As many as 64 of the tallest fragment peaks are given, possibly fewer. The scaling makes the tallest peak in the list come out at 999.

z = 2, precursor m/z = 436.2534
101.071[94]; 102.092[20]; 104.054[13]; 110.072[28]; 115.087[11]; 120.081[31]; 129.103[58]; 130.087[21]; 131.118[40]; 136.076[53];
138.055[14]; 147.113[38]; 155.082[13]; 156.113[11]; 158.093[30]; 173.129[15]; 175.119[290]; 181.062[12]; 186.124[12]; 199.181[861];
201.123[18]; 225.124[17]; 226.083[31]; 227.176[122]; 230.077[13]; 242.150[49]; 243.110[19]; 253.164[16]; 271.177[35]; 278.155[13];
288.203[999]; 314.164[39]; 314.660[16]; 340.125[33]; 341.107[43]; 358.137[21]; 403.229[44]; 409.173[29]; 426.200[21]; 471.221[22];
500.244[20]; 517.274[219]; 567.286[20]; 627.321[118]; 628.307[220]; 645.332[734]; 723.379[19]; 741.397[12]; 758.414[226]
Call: LLQNDIR - confident
Modifications: none; Elemental formula: C37H66N12O12; Calculated mass: 870.4923 Da; Matched intensity: 87%; Cleavages seen: 6 of 6; Protein: Probable ATP-dependent helicase YpvA (ypvA, P50831); Observed mass: 870.492 Da; Residues the ladder does not order: none
Assigned peaks: immonium Q (101.071); y1-NH3 (158.093); y1 (175.119); a2 (199.181); b2 (227.176); internal ND (230.077); internal LQ (242.150); internal QN (243.110); y2-NH3 (271.177); y2 (288.203); y5-H2O 2+ (314.164); y5-NH3 2+ (314.660); internal QND (358.137); y3 (403.229); internal LQND (471.221); y4-NH3 (500.244); y4 (517.274); y5-H2O (627.321); y5-NH3 (628.307); y5 (645.332); y6-NH3 (741.397); y6 (758.414)

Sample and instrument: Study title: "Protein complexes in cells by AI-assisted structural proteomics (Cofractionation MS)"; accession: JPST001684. This sample is of Bacillus subtilis subsp. subtilis str. 168 origin. The sample was digested using trypsin. Instrument for these spectra: Q Exactive.